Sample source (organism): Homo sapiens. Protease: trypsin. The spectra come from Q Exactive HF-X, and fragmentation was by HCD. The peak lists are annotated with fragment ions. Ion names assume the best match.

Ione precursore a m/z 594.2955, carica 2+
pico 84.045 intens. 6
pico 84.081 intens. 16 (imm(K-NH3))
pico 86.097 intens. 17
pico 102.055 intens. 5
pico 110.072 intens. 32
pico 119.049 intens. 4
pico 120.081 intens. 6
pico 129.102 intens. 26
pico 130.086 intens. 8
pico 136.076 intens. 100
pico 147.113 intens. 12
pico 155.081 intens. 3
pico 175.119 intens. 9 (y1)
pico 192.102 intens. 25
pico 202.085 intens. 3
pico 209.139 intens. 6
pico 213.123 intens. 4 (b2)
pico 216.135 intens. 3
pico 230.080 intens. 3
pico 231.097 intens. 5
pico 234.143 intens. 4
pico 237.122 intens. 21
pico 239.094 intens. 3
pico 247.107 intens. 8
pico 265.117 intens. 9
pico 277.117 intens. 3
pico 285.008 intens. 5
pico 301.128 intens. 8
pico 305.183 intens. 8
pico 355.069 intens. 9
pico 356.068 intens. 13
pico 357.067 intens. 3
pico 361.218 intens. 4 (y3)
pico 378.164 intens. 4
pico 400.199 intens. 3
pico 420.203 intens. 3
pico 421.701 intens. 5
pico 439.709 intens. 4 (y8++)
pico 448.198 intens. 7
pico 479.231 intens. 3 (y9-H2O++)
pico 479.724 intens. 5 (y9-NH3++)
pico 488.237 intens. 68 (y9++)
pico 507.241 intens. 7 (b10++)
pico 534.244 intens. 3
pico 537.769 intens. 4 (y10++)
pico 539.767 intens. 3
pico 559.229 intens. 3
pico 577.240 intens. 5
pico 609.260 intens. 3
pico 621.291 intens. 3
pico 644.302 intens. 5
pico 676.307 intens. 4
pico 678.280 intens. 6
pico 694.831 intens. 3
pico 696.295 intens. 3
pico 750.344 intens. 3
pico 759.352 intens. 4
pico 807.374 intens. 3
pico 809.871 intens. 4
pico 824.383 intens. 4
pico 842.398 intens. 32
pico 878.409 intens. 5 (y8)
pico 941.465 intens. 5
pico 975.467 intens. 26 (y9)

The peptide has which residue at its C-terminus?
Arginine (R).

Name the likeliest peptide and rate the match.
(ac)-AVPGCNKDSVR
Reliability: 0.99
Next best: nothing close
Apparently also in the isolation window: YTEFYHVPTHSDASK, charge 3, m/z 594.61; its peaks: y1 147.11, y2 234.14, b2 265.12, y3 305.18, y6 644.30, y8 842.40, y9 941.47